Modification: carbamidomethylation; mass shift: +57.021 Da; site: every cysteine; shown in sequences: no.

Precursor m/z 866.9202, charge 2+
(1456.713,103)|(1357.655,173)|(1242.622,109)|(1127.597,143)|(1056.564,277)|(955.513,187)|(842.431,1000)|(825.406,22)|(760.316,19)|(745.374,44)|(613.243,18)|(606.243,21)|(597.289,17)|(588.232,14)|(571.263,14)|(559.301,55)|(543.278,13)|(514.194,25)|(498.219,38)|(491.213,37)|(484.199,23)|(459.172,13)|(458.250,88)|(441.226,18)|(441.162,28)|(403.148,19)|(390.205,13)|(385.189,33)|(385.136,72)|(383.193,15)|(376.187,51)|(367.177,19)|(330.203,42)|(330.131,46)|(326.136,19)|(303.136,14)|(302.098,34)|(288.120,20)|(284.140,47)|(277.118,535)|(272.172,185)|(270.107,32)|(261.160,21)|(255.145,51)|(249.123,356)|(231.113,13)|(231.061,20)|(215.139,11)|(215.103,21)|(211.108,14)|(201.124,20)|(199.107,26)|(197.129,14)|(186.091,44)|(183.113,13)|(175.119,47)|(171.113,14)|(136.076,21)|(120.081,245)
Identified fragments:
- 120.08: imm. F
- 175.12: y1
- 197.13: internal-TL-H2O
- 215.10: internal-VD
- 215.14: internal-TL
- 231.06: internal-DD
- 249.12: a2
- 255.15: y2-NH3
- 270.11: internal-DAT-H2O
- 272.17: y2
- 277.12: b2
- 284.14: internal-PW
- 288.12: internal-DAT
- 302.10: internal-DDA
- 330.13: internal-VDD
- 367.18: internal-PWT-H2O
- 376.19: b3
- 385.19: internal-PWT
- 403.15: internal-DDAT
- 441.23: y3-NH3
- 458.25: y3
- 459.17: internal-EVDD
- 491.21: b4
- 559.30: y4
- 571.26: internal-PWTW
- 588.23: b5-H2O
- 606.24: b5
- 745.37: y5
- 760.32: b7-H2O
- 825.41: y6-NH3
- 842.43: y6
- 955.51: y7
- 1056.56: y8
- 1127.60: y9
- 1242.62: y10
- 1357.66: y11
- 1456.71: y12
Top candidate: FEVDDATLPWTWPR
Confidence in the match: very high, 99%
Formula: C82H113N19O23
Calculated monoisotopic mass: 1731.8257 Da
Matched intensity: 89%

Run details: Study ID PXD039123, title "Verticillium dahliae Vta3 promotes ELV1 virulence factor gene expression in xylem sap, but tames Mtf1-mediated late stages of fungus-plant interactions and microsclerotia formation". Derived from Verticillium dahliae JR2. The sample: strain: JR2; material: mycelium; medium: potato dextrose medium; time: 5 days growth; extract: GFP-Trap pull-down eluate. Digest: trypsin. Spectrometer: Q Exactive HF. The peak lists were processed by MaxQuant, which moves fragments of known charge to their 1+ m/z.